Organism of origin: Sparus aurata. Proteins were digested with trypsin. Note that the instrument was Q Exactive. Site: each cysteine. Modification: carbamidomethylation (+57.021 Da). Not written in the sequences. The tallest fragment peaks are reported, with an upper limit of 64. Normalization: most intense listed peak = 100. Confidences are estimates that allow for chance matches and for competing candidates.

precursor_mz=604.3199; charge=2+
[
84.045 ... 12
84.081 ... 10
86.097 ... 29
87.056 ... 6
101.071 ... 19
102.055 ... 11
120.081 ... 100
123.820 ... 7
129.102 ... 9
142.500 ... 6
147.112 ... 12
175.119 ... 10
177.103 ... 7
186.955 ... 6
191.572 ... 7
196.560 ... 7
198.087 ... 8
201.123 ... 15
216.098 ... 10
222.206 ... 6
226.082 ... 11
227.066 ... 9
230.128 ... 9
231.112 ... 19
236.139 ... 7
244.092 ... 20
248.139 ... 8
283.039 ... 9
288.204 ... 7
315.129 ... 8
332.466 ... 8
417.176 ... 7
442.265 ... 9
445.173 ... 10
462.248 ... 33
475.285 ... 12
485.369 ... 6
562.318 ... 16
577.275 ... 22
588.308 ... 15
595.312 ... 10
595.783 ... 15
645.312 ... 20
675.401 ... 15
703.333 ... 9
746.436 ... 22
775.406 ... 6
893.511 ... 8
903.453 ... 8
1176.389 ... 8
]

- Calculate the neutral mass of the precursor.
  1206.625 Da, obtained as 2 × (m/z − 1.00728).

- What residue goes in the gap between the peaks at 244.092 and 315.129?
  The gap equals 71.037 and corresponds to alanine (A), which has a residue mass of 71.037.

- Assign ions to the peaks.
  84.045 [imm. Q-NH3]; 84.081 [imm. K-NH3]; 86.097 [imm. L/I]; 101.071 [a(1)]; 120.081 [imm. F]; 129.102 [y(1)-H2O]; 147.112 [y(1)]; 201.123 [internal LS]; 216.098 [a(2)]; 226.082 [b(2)-H2O]; 227.066 [b(2)-NH3]; 244.092 [b(2)]; 315.129 [b(3)]; 445.173 [b(4)-NH3]; 475.285 [y(4)]; 562.318 [y(5)]; 595.312 [parent-H2O++]; 675.401 [y(6)]; 746.436 [y(7)]; 893.511 [y(8)]

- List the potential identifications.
  #1 QDAFALSSQLK (prob. 99%)

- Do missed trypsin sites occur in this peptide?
  The peptide contains none.

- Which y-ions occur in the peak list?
  y1, y4, y5, y6, y7 and y8.

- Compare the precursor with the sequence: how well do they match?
  Expected m/z 604.3195; deviation +0.7 ppm.